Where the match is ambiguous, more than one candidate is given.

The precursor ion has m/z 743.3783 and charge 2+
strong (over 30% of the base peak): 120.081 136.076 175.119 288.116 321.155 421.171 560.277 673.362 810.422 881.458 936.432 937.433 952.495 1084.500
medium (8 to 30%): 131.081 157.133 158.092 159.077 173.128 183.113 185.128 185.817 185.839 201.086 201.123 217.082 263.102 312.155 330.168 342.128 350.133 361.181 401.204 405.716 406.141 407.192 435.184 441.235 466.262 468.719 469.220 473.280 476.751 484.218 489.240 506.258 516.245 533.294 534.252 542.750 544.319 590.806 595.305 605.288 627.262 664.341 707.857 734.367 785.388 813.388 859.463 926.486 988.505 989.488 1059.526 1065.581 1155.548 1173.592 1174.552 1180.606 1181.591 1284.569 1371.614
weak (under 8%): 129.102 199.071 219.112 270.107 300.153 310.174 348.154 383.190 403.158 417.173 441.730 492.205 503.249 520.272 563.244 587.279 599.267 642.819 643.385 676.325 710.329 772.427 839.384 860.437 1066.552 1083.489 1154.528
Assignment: ASFDIAAHLAQGER
Confidence: 99%
Also possible: none in contention
Elemental formula: C64H100N20O21; Theoretical neutral mass: 1484.7372 Da; Order not fixed by the main ion series: G12-E13
Fragment annotation: 175.119 y1 +R, 361.181 y3 +GE, 489.240 y4 +Q, 560.277 y5 +A, 673.362 y6 +L, 810.422 y7 +H, 405.716 y7^2, 881.458 y8 +A, 441.235 y8^2, 952.495 y9 +A, 476.751 y9^2, 1065.581 y10 +I, 533.294 y10^2, 1180.606 y11 +D, 590.806 y11^2, 664.341 y12^2 +F, 707.857 y13^2 +S, 159.077 b2 +AS, 421.171 b4 +FD, 534.252 b5 +I, 605.288 b6 +A, 676.325 b7 +A, 813.388 b8 +H, 158.092 y1-NH3, 403.158 b4-H2O, 516.245 b5-H2O, 587.279 b6-H2O, 131.081 a2, 506.258 a5, 785.388 a8, 734.367 precursor-H2O^2, 157.133 IA-CO internal, 185.128 IA internal, 263.102 FD internal, 300.153 DIA internal, 350.133 SFD internal, 120.081 immonium F
Probable co-eluting peptide: ISEAFPEDEGVYK/2 at m/z 742.35, with 201.123 b2, 310.174 y2, 330.168 b3, 401.204 b4, 595.305 y5, 936.432 y8, 1154.528 y10

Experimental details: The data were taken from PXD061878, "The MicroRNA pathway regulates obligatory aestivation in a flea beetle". Sampled organism(s): Psylliodes chrysocephalus. Recorded for this sample: material: whole body, adult females (pool of 4). The peptides come from proteins digested with trypsin. Instrument used: Q Exactive. Fragmentation used: HCD.